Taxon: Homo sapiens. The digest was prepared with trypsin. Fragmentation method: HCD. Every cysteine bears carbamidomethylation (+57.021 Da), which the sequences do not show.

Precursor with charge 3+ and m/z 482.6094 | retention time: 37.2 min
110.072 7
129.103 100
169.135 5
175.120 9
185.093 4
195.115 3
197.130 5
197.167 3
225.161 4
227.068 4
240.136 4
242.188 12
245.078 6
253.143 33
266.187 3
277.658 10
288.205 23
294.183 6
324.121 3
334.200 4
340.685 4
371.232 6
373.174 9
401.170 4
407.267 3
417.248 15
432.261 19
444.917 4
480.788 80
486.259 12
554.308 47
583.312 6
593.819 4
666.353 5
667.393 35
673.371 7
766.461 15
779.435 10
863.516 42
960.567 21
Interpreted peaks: 110.072 [immonium H]; 169.135 [int PV-CO]; 175.120 [y1]; 195.115 [int PP]; 197.130 [int PV]; 225.161 [b2-NH3]; 242.188 [b2]; 245.078 [int Q[Deamidated]D]; 277.658 [y4(2+)]; 288.205 [y2]; 294.183 [int PPV]; 334.200 [y5(2+)]; 340.685 [b6(2+)]; 371.232 [b3]; 373.174 [int KQ[Deamidated]D]; 407.267 [int PPVI]; 417.248 [y3]; 432.261 [y7(2+)]; 444.917 [y11(3+)]; 480.788 [y8(2+)]; 486.259 [b4]; 554.308 [y4]; 583.312 [b5]; 593.819 [y10-H2O(2+)]; 667.393 [y5]; 673.371 [int PPVIHE]; 766.461 [y6]; 779.435 [b7]; 863.516 [y7]; 960.567 [y8]
Interpretation: LKQ[Deamidated]DPPVIHELR
Confidence: confident, 98%
Close rivals: none close
Matched intensity: 73%
Protein: DnaJ homolog subfamily B member 4 (DNAJB4, Q9UDY4)
Protein positions: 154-165
Residues the ladder does not order: none